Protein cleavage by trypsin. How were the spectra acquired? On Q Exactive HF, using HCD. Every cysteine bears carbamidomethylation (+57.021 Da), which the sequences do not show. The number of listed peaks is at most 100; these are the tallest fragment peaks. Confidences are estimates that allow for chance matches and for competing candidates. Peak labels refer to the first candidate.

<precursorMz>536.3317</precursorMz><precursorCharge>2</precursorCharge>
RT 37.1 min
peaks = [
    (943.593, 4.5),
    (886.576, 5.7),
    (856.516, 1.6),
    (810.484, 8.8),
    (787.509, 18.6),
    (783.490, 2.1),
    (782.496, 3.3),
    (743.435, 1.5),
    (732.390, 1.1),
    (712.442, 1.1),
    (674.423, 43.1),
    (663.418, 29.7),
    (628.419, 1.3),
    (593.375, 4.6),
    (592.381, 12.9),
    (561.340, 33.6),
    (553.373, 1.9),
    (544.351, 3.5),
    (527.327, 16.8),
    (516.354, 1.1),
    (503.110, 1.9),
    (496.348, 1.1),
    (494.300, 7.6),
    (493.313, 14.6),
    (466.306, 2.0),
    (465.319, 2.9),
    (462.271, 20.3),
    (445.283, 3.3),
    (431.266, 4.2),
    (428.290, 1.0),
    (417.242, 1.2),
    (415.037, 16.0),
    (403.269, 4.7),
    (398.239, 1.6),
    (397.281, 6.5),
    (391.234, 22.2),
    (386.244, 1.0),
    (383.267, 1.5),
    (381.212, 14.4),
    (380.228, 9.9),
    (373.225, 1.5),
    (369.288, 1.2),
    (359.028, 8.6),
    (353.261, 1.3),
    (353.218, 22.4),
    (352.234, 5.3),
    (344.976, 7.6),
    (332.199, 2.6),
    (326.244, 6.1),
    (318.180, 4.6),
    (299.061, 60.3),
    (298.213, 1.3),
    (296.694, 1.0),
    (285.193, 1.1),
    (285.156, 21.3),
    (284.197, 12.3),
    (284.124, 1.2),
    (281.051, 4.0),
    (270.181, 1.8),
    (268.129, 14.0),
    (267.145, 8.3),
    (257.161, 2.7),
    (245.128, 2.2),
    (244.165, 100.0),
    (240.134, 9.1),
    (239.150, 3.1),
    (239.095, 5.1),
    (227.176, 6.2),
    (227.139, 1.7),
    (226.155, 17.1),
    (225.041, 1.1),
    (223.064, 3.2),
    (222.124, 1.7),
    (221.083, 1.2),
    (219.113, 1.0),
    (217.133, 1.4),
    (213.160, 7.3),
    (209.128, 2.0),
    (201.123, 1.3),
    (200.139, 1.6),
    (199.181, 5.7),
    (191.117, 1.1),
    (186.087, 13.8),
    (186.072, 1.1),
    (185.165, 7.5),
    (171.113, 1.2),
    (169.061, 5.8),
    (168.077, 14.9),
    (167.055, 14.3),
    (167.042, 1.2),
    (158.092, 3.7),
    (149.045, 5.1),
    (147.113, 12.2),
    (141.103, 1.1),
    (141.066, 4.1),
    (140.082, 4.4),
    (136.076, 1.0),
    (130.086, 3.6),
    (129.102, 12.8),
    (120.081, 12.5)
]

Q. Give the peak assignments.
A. 147.11 y1 +K | 244.17 y2 +P | 391.23 y3 +F | 462.27 y4 +A | 561.34 y5 +V | 674.42 y6 +L | 787.51 y7 +I | 886.58 y8 +V | 943.59 y9 +G | 186.09 b2 +QG | 285.16 b3 +V | 398.24 b4 +I | 129.10 y1-H2O | 130.09 y1-NH3 | 226.16 y2-H2O | 227.14 y2-NH3 | 373.23 y3-H2O | 168.08 b2-H2O | 169.06 b2-NH3 | 267.15 b3-H2O | 268.13 b3-NH3 | 380.23 b4-H2O | 381.21 b4-NH3 | 493.31 b5-H2O | 494.30 b5-NH3 | 592.38 b6-H2O | 663.42 b7-H2O | 810.48 b8-H2O | 158.09 a2 | 257.16 a3 | 527.33 precursor-H2O++ | 171.11 internal VA | 185.17 internal VI-CO | 191.12 internal AF-CO | 199.18 internal IL-CO | 213.16 internal VI | 217.13 internal FP-CO | 219.11 internal AF | 227.18 internal IL | 245.13 internal FP | 270.18 internal GVI | 284.20 internal LVA | 318.18 internal VAF | 326.24 internal VIL | 383.27 internal GVIL | 397.28 internal ILVA | 431.27 internal LVAF | 120.08 F immonium

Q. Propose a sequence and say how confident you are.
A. QGVILVAFPK [firm]

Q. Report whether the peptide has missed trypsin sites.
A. Missed sites: 0.

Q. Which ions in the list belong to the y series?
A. y1, y2, y3, y4, y5, y6, y7, y8 and y9.